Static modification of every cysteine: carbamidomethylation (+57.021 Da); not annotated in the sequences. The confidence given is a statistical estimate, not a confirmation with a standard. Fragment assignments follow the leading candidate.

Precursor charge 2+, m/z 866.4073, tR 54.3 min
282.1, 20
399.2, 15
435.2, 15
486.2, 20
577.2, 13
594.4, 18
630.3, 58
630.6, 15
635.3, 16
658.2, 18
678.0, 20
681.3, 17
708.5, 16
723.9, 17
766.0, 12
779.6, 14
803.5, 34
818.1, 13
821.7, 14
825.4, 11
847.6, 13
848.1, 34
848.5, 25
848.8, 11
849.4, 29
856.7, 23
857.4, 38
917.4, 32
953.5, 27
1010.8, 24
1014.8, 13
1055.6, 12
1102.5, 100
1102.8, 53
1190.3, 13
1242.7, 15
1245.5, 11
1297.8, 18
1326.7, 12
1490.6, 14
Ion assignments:
y10	1102.5
b6	630.3
p-H2O++	857.4
b9	953.5
b10	1010.8
b13	1297.8
y5	635.3
y3	435.2
y7	779.6
y14	1490.6
Possible identities:
#1 LQDDGTPPEGSTVYPR (confidence 90%)
Modified residues: none
Elemental formula: C74H114N20O28
Mass error: -6.4 ppm
Matched intensity: 36%
Order taken from the database: L1-Q2, D3-T6, P7-E9, T12-V13, Y14-R16

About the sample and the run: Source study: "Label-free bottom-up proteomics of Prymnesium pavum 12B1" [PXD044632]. The sample derives from Prymnesium parvum. Recorded for this sample: strain: 12B1; material: lyophilized cell pellet; extract: tryptic peptides (urea/SDS lysate). Proteolysis was carried out with trypsin. Spectra from Orbitrap Fusion, fragmentation method CID. Low-resolution MS/MS; allow 0.5 m/z on fragment masses.